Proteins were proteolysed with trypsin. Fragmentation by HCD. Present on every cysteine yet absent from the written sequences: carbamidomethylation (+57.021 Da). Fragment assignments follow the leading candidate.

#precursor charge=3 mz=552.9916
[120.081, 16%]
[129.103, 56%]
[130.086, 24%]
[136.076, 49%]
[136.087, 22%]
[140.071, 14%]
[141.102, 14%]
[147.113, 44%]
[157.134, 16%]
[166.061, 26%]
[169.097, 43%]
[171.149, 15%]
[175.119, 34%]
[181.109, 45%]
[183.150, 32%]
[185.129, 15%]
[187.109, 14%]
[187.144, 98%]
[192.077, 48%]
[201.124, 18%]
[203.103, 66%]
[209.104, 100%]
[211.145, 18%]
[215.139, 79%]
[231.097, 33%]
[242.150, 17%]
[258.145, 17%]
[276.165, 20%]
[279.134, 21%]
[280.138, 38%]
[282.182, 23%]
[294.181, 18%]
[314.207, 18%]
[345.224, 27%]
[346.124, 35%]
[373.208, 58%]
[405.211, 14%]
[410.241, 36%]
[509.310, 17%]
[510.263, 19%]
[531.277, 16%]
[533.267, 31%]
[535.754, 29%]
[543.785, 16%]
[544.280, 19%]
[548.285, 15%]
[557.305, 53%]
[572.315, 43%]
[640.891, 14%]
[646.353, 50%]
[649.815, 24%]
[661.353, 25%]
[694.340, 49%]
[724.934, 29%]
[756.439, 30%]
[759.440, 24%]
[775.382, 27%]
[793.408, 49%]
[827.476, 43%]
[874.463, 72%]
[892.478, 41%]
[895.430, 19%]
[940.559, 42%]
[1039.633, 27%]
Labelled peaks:
  175.119 y1
  345.224 y3
  557.305 y5
  756.439 y7
  827.476 y8
  940.559 y9
  1039.633 y10
  640.891 y12^2+
  724.934 y14^2+
  209.104 b2
  181.109 a2
  282.182 internal-PAI
  410.241 internal-PAIQ
  509.310 internal-PAIQV
Call: AHPAIQVLAAKPDAVR
Assignment confidence: 99%
Modifications: none | Formula: C74H125N23O20 | Monoisotopic mass: 1655.9471 Da | Mass error: +3.5 ppm | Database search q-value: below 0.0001 | Precursor neutral mass: 1655.953 Da | Order not shown by the fragments: A1-H2, P3-A4, I5-Q6, A10-K11, P12-D13, A14-V15